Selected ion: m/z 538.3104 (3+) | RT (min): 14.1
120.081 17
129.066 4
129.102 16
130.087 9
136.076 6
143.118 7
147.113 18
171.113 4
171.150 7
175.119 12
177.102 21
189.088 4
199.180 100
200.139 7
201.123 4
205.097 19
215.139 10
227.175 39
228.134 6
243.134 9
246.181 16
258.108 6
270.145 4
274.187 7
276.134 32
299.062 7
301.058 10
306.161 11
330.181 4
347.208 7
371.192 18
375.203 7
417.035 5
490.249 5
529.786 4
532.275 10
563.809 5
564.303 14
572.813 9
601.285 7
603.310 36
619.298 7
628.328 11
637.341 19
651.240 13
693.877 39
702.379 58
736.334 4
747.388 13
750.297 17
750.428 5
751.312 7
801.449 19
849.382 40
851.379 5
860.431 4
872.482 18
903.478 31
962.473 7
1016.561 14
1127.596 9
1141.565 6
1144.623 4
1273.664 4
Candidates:
  IIIEQLGVKEDEVK [firm]
Molecular formula: C72H125N17O24; Monoisotopic mass: 1611.9083 Da; Error: +0.6 ppm; Matched intensity: 49%; Cleavages seen: 10 of 13; Precursor neutral mass: 1611.909 Da; Order taken from the database: G7-V8, D11-E12
Peak identities: {"a2": 199.180, "b2": 227.175, "y12++": 693.877, "y8": 903.478, "y11++": 637.341, "int(IEQ)": 371.192, "y1": 147.113, "y1-H2O": 129.102, "y2": 246.181, "y9": 1016.561, "y10-NH3++": 564.303, "y6": 747.388, "y11-H2O++": 628.328, "int(IE-CO)": 215.139, "y1-NH3": 130.087, "y10++": 572.813, "int(IE)": 243.134, "y10-NH3": 1127.596, "int(LG-CO)": 143.118, "y5": 619.298, "y5-H2O": 601.285, "int(EQ)": 258.108, "y4": 490.249, "y10-H2O++": 563.809, "y10": 1144.623, "int(LG)": 171.113, "y11": 1273.664}

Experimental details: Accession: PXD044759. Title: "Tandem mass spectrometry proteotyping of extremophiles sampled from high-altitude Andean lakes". Cells grown in liquid culture; proteins loaded on SP3 beads, reduced, alkylated and trypsin-digested; peptides analysed by shotgun LC-MS/MS on a Q Exactive HF. Sample details: organism: unclassified Chromatiaceae bacterium; strain: isolate SS13; material: cells. Digestion enzyme: trypsin. Acquisition was done on Q Exactive HF.